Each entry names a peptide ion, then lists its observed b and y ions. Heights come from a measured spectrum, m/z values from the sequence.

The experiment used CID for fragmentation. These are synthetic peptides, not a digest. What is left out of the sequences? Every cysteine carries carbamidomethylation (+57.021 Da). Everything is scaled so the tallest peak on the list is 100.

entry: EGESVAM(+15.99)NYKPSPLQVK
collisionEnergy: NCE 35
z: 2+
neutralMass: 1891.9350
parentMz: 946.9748
316.114 : 1 "b3"
374.240 : 3 "y3"
403.146 : 1 "b4"
487.324 : 1 "y4"
502.214 : 2 "b5"
530.313 : 1 "y9++"
563.248 : 1 "b10++"
573.251 : 2 "b6"
584.377 : 21 "y5"
587.335 : 2 "y10++"
611.774 : 1 "b11++"
655.290 : 1 "b12++"
660.853 : 5 "y11++"
671.409 : 5 "y6"
696.371 : 9 "y12++"
720.287 : 3 "b7"
745.905 : 5 "y13++"
760.359 : 1 "b14++"
768.461 : 100 "y7"
789.421 : 33 "y14++"
824.388 : 2 "b15++"
834.330 : 4 "b8"
853.943 : 3 "y15++"
873.922 : 4 "b16++"
882.453 : 20 "y16++"
896.556 : 38 "y8"
997.393 : 9 "b9"
1059.620 : 15 "y9"
1125.488 : 11 "b10"
1173.663 : 20 "y10"
1222.541 : 1 "b11"
1309.573 : 6 "b12"
1320.698 : 10 "y11"
1391.735 : 17 "y12"
1406.626 : 1 "b13"
1490.804 : 1 "y13"
1519.710 : 4 "b14"
1577.836 : 1 "y14"
1647.768 : 3 "b15"
1706.878 : 1 "y15"
1746.837 : 1 "b16"
1763.900 : 1 "y16"

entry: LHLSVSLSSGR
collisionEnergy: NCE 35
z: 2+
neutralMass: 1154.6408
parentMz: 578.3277
175.119 : 1 "y1"
232.140 : 1 "y2"
251.150 : 49 "b2"
260.148 : 1 "y5++"
319.172 : 3 "y3"
319.187 : 3 "b6++"
353.198 : 1 "y7++"
364.234 : 33 "b3"
375.729 : 1 "b7++"
406.204 : 12 "y4"
419.245 : 2 "b8++"
451.266 : 5 "b4"
453.256 : 1 "y9++"
491.272 : 1 "b10++"
519.289 : 18 "y5"
521.786 : 35 "y10++"
550.335 : 19 "b5"
606.321 : 33 "y6"
637.367 : 9 "b6"
705.389 : 17 "y7"
750.451 : 7 "b7"
792.421 : 59 "y8"
837.483 : 2 "b8"
905.505 : 100 "y9"
924.515 : 1 "b9"
981.536 : 1 "b10"
1042.564 : 1 "y10"

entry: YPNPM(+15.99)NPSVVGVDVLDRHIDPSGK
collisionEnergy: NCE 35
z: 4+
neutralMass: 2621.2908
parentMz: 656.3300
204.134 : 2 "y2"
252.127 : 1 "y5++"
261.123 : 2 "b2"
291.166 : 2 "y3"
342.177 : 1 "y9+++"
375.166 : 6 "b3"
377.198 : 2 "y7++"
388.219 : 42 "y4"
412.895 : 7 "y11+++"
451.237 : 5 "y12+++"
455.249 : 9 "y8++"
472.219 : 3 "b4"
484.260 : 4 "y13+++"
503.246 : 10 "y5"
503.267 : 10 "y14+++"
512.762 : 3 "y9++"
536.290 : 39 "y15+++"
598.323 : 5 "y17+++"
616.330 : 17 "y6"
618.838 : 7 "y11++"
619.254 : 17 "b5"
630.674 : 13 "y18+++"
668.688 : 1 "y19+++"
669.663 : 3 "b18+++"
676.352 : 22 "y12++"
707.358 : 3 "b19+++"
717.700 : 2 "y20+++"
725.886 : 9 "y13++"
733.297 : 18 "b6"
745.700 : 95 "b20+++"
750.051 : 14 "y21+++"
753.389 : 2 "y7"
754.397 : 100 "y14++"
778.051 : 2 "b21+++"
788.065 : 8 "y22+++"
803.931 : 93 "y15++"
807.062 : 3 "b22+++"
820.416 : 8 "y23+++"
826.069 : 4 "b23+++"
830.350 : 2 "b7"
896.981 : 5 "y17++"
909.490 : 2 "y8"
917.382 : 10 "b8"
945.508 : 1 "y18++"
1003.991 : 1 "b18++"
1016.451 : 24 "b9"
1024.517 : 1 "y9"
1060.533 : 1 "b19++"
1076.047 : 1 "y20++"
1115.519 : 6 "b10"
1137.601 : 1 "y10"
1166.573 : 2 "b21++"
1172.541 : 2 "b11"
1181.595 : 1 "y22++"
1210.089 : 1 "b22++"
1236.670 : 1 "y11"
1386.636 : 3 "b13"

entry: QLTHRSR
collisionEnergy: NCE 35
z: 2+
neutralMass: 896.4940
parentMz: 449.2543
175.119 : 1 "y1"
242.150 : 1 "b2"
262.151 : 1 "y2"
278.159 : 1 "y4++"
318.682 : 1 "b5++"
328.683 : 100 "y5++"
343.198 : 1 "b3"
362.198 : 1 "b6++"
418.252 : 1 "y3"
480.257 : 1 "b4"
555.311 : 1 "y4"
636.358 : 1 "b5"
656.359 : 5 "y5"
723.390 : 1 "b6"
769.443 : 2 "y6"

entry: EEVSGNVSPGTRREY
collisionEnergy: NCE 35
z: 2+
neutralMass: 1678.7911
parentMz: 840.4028
259.092 : 3 "b2"
311.124 : 1 "y2"
358.161 : 4 "b3"
439.728 : 3 "y7++"
445.193 : 1 "b4"
467.225 : 5 "y3"
483.244 : 2 "y8++"
502.214 : 1 "b5"
532.778 : 4 "y9++"
589.799 : 2 "y10++"
607.294 : 1 "b12++"
616.257 : 1 "b6"
618.310 : 5 "y11++"
623.326 : 2 "y4"
661.826 : 9 "y12++"
685.345 : 19 "b13++"
711.360 : 100 "y13++"
715.326 : 2 "b7"
724.374 : 1 "y5"
749.866 : 37 "b14++"
775.882 : 61 "y14++"
781.395 : 1 "y6"
802.358 : 3 "b8"
878.448 : 7 "y7"
899.411 : 1 "b9"
956.432 : 1 "b10"
965.480 : 5 "y8"
1057.480 : 1 "b11"
1064.548 : 1 "y9"
1178.591 : 1 "y10"
1213.581 : 3 "b12"
1235.613 : 1 "y11"
1322.645 : 1 "y12"
1421.713 : 1 "y13"

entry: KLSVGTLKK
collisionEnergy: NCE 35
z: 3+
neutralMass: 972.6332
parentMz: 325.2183
147.113 : 9 "y1"
194.650 : 4 "y3++"
242.186 : 5 "b2"
243.158 : 3 "b5++"
245.173 : 9 "y4++"
273.684 : 14 "y5++"
275.208 : 9 "y2"
293.682 : 4 "b6++"
329.218 : 2 "b3"
350.224 : 1 "b7++"
366.734 : 26 "y7++"
388.292 : 17 "y3"
414.271 : 17 "b8++"
423.276 : 100 "y8++"
428.287 : 11 "b4"
485.308 : 5 "b5"
489.340 : 5 "y4"
546.361 : 8 "y5"
586.356 : 4 "b6"
645.429 : 2 "y6"
699.440 : 1 "b7"
732.461 : 1 "y7"

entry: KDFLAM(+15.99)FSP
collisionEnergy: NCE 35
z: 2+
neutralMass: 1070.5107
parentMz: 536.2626
203.103 : 6 "y2"
244.129 : 1 "b2"
288.163 : 1 "b5++"
350.171 : 3 "y3"
391.198 : 3 "b3"
435.215 : 4 "b7++"
478.731 : 47 "b8++"
497.206 : 13 "y4"
504.282 : 18 "b4"
568.244 : 6 "y5"
575.319 : 13 "b5"
681.328 : 4 "y6"
722.354 : 10 "b6"
828.396 : 5 "y7"
869.423 : 17 "b7"
943.423 : 2 "y8"
956.455 : 100 "b8"

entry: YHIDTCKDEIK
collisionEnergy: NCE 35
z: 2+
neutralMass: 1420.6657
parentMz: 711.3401
260.197 : 12 "y2"
301.130 : 79 "b2"
389.239 : 5 "y3"
414.214 : 33 "b3"
447.223 : 1 "y7++"
459.711 : 1 "b7++"
504.266 : 8 "y4"
517.224 : 3 "b8++"
529.241 : 19 "b4"
561.279 : 7 "y9++"
581.745 : 6 "b9++"
629.808 : 28 "y10++"
630.288 : 35 "b5"
632.361 : 4 "y5"
638.287 : 19 "b10++"
790.319 : 5 "b6"
792.392 : 9 "y6"
893.440 : 29 "y7"
918.414 : 7 "b7"
1008.467 : 61 "y8"
1033.441 : 14 "b8"
1121.551 : 100 "y9"
1162.483 : 35 "b9"
1258.610 : 1 "y10"
1275.567 : 22 "b10"

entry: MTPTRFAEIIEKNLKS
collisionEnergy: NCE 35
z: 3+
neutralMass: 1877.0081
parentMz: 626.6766
231.140 : 1 "y4++"
233.095 : 5 "b2"
234.145 : 2 "y2"
294.152 : 1 "b5++"
295.187 : 2 "y5++"
330.148 : 1 "b3"
347.229 : 1 "y3"
403.205 : 1 "b7++"
416.250 : 4 "y7++"
431.196 : 1 "b4"
461.272 : 4 "y4"
467.726 : 6 "b8++"
472.792 : 10 "y8++"
524.268 : 6 "b9++"
537.314 : 17 "y9++"
580.810 : 10 "b10++"
587.297 : 5 "b5"
589.367 : 22 "y5"
645.332 : 2 "b11++"
646.366 : 2 "y11++"
709.379 : 3 "b12++"
718.409 : 10 "y6"
724.417 : 1 "y12++"
734.365 : 2 "b6"
766.401 : 5 "b13++"
805.403 : 5 "b7"
822.943 : 10 "b14++"
823.467 : 100 "y14++"
831.493 : 23 "y7"
873.991 : 9 "y15++"
886.990 : 14 "b15++"
934.445 : 9 "b8"
944.578 : 2 "y8"
1047.529 : 7 "b9"
1073.620 : 1 "y9"
1160.613 : 1 "b10"
1289.656 : 1 "b11"
1291.726 : 1 "y11"

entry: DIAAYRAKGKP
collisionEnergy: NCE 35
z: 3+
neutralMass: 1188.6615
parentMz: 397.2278
116.071 : 1 "y1"
151.097 : 1 "y3++"
215.145 : 1 "y4++"
229.118 : 7 "b2"
244.166 : 1 "y2"
250.663 : 1 "y5++"
300.155 : 1 "b3"
301.187 : 1 "y3"
328.714 : 1 "y6++"
345.682 : 1 "b6++"
371.193 : 1 "b4"
381.201 : 1 "b7++"
410.245 : 2 "y7++"
429.282 : 1 "y4"
445.764 : 7 "y8++"
481.283 : 100 "y9++"
500.319 : 1 "y5"
534.256 : 1 "b5"
537.806 : 2 "b10++"
537.825 : 2 "y10++"
656.420 : 1 "y6"
690.357 : 1 "b6"
761.394 : 1 "b7"
819.484 : 1 "y7"
889.489 : 1 "b8"
890.521 : 1 "y8"
946.510 : 1 "b9"

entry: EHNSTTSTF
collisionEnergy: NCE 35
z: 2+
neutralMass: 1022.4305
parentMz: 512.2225
166.086 : 54 "y1"
267.109 : 50 "b2"
267.134 : 50 "y2"
285.119 : 1 "b5++"
354.166 : 23 "y3"
379.159 : 2 "b7++"
381.152 : 5 "b3"
429.683 : 50 "b8++"
447.701 : 1 "y8++"
455.214 : 19 "y4"
468.184 : 10 "b4"
556.261 : 6 "y5"
569.231 : 17 "b5"
643.293 : 2 "y6"
670.279 : 35 "b6"
757.311 : 40 "b7"
757.336 : 40 "y7"
858.359 : 100 "b8"
894.395 : 1 "y8"

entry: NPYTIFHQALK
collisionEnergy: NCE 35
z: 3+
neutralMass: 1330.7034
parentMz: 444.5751
147.113 : 11 "y1"
166.121 : 1 "y3++"
212.103 : 13 "b2"
230.150 : 2 "y4++"
260.197 : 38 "y2"
298.679 : 33 "y5++"
331.234 : 20 "y3"
375.166 : 13 "b3"
428.756 : 43 "y7++"
437.216 : 5 "b7++"
459.293 : 18 "y4"
476.214 : 4 "b4"
479.279 : 83 "y8++"
501.246 : 6 "b8++"
536.764 : 15 "b9++"
560.811 : 100 "y9++"
589.298 : 5 "b5"
593.306 : 12 "b10++"
596.352 : 9 "y5"
736.366 : 1 "b6"
743.420 : 12 "y6"
856.504 : 2 "y7"
873.425 : 1 "b7"
957.552 : 1 "y8"
1001.484 : 1 "b8"
1072.521 : 2 "b9"
1120.615 : 1 "y9"

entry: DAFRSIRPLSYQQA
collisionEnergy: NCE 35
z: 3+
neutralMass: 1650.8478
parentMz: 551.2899
187.071 : 76 "b2"
218.114 : 32 "y2"
289.140 : 2 "b5++"
334.140 : 5 "b3"
346.172 : 11 "y3"
472.259 : 21 "b8++"
481.756 : 5 "y8++"
490.241 : 14 "b4"
538.298 : 20 "y9++"
572.317 : 13 "b10++"
577.273 : 9 "b5"
581.814 : 10 "y10++"
596.267 : 9 "y5"
653.849 : 31 "b11++"
690.357 : 100 "b6"
709.352 : 48 "y6"
717.878 : 90 "b12++"
733.399 : 18 "y12++"
781.907 : 69 "b13++"
806.404 : 1 "y7"
846.458 : 6 "b7"
943.511 : 4 "b8"
962.505 : 1 "y8"
1056.595 : 1 "b9"
1075.589 : 1 "y9"
1143.627 : 1 "b10"
1162.621 : 1 "y10"
1306.690 : 2 "b11"
1434.749 : 1 "b12"

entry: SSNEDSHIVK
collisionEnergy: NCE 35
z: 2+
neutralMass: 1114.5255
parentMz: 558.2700
175.071 : 3 "b2"
246.181 : 18 "y2"
289.114 : 2 "b3"
292.182 : 1 "y5++"
349.695 : 1 "y6++"
359.265 : 16 "y3"
379.141 : 1 "b7++"
414.217 : 3 "y7++"
418.157 : 9 "b4"
435.683 : 1 "b8++"
471.238 : 100 "y8++"
485.217 : 1 "b9++"
496.324 : 14 "y4"
514.754 : 38 "y9++"
533.184 : 9 "b5"
583.356 : 31 "y5"
620.216 : 3 "b6"
698.383 : 70 "y6"
757.275 : 12 "b7"
827.426 : 38 "y7"
870.359 : 34 "b8"
941.469 : 34 "y8"
969.427 : 51 "b9"
1028.501 : 1 "y9"